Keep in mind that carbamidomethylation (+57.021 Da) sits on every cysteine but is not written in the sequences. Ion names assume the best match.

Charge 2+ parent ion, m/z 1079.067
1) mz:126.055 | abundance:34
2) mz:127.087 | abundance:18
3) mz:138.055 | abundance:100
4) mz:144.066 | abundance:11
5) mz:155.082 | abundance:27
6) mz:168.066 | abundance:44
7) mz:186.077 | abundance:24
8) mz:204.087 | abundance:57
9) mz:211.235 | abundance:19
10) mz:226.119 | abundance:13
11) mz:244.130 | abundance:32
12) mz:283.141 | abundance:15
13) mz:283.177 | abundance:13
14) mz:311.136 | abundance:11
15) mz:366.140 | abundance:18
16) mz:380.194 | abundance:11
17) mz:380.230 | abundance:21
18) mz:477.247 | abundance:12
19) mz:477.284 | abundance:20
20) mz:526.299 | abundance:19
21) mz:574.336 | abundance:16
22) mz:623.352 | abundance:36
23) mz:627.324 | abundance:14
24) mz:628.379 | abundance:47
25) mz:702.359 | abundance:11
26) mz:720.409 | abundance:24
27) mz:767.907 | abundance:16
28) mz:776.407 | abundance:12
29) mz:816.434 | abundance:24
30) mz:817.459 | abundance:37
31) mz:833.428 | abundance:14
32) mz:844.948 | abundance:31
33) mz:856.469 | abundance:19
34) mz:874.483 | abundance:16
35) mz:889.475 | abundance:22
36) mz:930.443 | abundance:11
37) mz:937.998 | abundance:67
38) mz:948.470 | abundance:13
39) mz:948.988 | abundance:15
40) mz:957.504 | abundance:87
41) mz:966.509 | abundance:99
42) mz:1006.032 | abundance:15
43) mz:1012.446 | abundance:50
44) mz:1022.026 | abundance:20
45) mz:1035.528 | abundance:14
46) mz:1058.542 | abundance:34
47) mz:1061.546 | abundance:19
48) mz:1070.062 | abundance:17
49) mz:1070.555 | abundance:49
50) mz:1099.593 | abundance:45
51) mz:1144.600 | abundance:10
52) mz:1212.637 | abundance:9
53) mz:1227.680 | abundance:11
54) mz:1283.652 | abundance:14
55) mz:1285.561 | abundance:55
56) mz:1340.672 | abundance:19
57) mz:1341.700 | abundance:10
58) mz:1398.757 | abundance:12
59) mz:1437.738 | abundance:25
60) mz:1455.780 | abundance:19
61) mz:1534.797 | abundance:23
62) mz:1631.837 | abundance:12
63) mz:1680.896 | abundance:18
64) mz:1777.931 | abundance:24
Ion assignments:
  127.087 int GP-CO
  155.082 int GP
  226.119 b2
  244.130 y2
  283.141 b3
  283.177 int PGK
  380.194 b4
  380.230 int PPGK
  477.247 b5
  477.284 int PPPGK
  526.299 y5
  574.336 int PPPPGK
  623.352 y6
  702.359 b7
  720.409 y7
  817.459 y8
  874.483 y9
  889.475 y18^2+
  930.443 b10
  937.998 y19^2+
  948.988 b20-NH3^2+
  957.504 b20^2+
  966.509 y20^2+
  1006.032 b21^2+
  1022.026 y21-NH3^2+
  1058.542 b11
  1070.062 prec-H2O^2+
  1070.555 prec-NH3^2+
  1099.593 y11
  1227.680 y12
  1283.652 b13
  1340.672 b14
  1398.757 y14
  1437.738 b15
  1455.780 y15
  1534.797 b16
  1631.837 b17
  1680.896 y17
  1777.931 y18
Peptide: PQGPPPQGGNKPQGPPPPGKPQ
Probability: 0.99
Other candidates: none in contention
Elemental formula: C96H149N29O28
Backbone bonds with an ion: 15 of 21
Stretches of unproven order: P1-Q2, P6-Q7, G9-N10, P12-Q13, P18-K20

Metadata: Derived from Homo sapiens. Recorded for this sample: material: stimulated saliva; extract: LysC and trypsin digest; method: nano-LC C18 reversed phase, Q Exactive HF, top12 DDA HCD. Acquired with HCD fragmentation.